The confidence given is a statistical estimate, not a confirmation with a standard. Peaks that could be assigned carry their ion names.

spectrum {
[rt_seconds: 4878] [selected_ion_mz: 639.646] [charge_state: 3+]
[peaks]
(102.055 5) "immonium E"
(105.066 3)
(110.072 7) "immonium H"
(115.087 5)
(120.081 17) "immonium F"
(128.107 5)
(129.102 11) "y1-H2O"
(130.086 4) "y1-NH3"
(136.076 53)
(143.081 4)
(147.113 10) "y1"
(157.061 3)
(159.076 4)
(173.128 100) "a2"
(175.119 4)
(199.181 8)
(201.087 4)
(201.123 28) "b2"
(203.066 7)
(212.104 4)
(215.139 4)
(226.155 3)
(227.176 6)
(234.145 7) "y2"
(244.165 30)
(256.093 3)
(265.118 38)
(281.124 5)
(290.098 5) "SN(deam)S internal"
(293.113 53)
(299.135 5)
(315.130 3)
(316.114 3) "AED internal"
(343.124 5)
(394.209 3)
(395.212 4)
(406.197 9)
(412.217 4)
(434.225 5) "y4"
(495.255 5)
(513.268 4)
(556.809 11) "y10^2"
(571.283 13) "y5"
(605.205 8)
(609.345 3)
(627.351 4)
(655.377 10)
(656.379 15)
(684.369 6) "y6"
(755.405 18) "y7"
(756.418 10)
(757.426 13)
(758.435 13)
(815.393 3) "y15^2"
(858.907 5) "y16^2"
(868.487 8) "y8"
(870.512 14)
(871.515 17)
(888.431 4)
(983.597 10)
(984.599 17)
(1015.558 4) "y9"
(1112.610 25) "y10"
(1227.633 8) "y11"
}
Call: SISN(deam)SAEDPFIAIHAESK (very high)
Modifications: deamidation on N4
Elemental formula: C83H129N21O31
Monoisotopic mass: 1915.9163 Da
Matched intensity: 42%
Precursor neutral mass: 1915.916 Da

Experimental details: Origin (species): Homo sapiens. Recorded for this sample: material: saliva; clinical group: healthy; fraction: 8. Peptide fragmentation: HCD.